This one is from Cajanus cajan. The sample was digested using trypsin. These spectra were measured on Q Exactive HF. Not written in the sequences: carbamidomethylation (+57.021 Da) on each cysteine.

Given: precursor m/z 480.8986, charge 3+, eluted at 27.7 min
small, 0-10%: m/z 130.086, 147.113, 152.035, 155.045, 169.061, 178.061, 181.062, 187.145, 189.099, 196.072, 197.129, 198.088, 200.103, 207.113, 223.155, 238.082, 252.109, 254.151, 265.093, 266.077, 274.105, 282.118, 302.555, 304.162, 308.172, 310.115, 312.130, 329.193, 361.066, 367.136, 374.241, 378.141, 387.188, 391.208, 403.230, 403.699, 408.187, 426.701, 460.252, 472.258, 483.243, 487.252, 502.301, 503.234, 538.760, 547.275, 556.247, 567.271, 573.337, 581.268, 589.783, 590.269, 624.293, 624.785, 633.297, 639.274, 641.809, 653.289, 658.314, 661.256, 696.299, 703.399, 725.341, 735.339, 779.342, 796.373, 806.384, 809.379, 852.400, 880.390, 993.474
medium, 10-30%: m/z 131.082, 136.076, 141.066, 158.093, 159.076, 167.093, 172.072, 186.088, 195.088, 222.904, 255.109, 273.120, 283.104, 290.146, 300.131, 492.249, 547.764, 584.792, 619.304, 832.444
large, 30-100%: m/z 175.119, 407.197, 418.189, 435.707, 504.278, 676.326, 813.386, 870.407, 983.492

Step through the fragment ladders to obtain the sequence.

The 3+ precursor at m/z 480.8986 corresponds to a neutral mass of 1439.674 Da.

y ladder as read from the C-terminus, with water plus a proton (19.018) as the base:
y1 175.119: +156.101 = R
y2 290.146: +115.027 = D
y3 403.230: +113.084 = L/I
y4 504.278: +101.048 = T
y5 619.304: +115.026 = D
y6 676.326: +57.022 = G
y7 813.386: +137.060 = H
y8 870.407: +57.021 = G
y9 983.492: +113.085 = L/I
End of the y ladder to MH+: 457.19 = residues left unassigned

In the b series, reading runs from the N-terminus and begins at a proton (1.007):
b2 159.076: +158.069 = a gap (could be A + S, or G + T, in either order)
b3 273.120: +114.044 = N

From b 273.120, y 983.492 and the neutral mass: 185.08 = a gap (could be A + N, or G + Q, in either order)

That gives [158.069]N[185.08]LGHGDTLDR; these steps do not settle the rest. Leu and Ile weigh the same, so both are written L.

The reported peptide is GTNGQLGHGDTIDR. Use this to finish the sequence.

- GT: calculated 158.069, observed 158.069
- GQ: calculated 185.080, observed 185.08
The whole peptide comes to 1439.675 Da, against 1439.674 measured.

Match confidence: 99%
Fragment assignments: 175.119 [y1+]; 290.146 [y2+]; 403.230 [y3+]; 504.278 [y4+]; 619.304 [y5+]; 676.326 [y6+]; 813.386 [y7+]; 407.197 [y7++]; 870.407 [y8+]; 435.707 [y8++]; 983.492 [y9+]; 492.249 [y9++]; 584.792 [y11++]; 641.809 [y12++]; 159.076 [b2+]; 273.120 [b3+]; 158.093 [y1-NH3+]; 487.252 [y4-NH3+]; 658.314 [y6-H2O+]; 852.400 [y8-H2O+]; 426.701 [y8-H2O++]; 483.243 [y9-H2O++]; 547.275 [y10-H2O++]; 547.764 [y10-NH3++]; 633.297 [y12-NH3++]; 141.066 [b2-H2O+]; 255.109 [b3-H2O+]; 312.130 [b4-H2O+]; 567.271 [b12-H2O++]; 624.785 [b13-H2O++]; 131.082 [a2+]; 167.093 [int GH-CO]; 172.072 [int NG]; 186.088 [int GQ]; 195.088 [int GH]; 252.109 [int GHG]; 274.105 [int GDT]; 300.131 [int NGQ]; 308.172 [int LGH]; 310.115 [int HGD]; 367.136 [int GHGD]; 387.188 [int GDTI]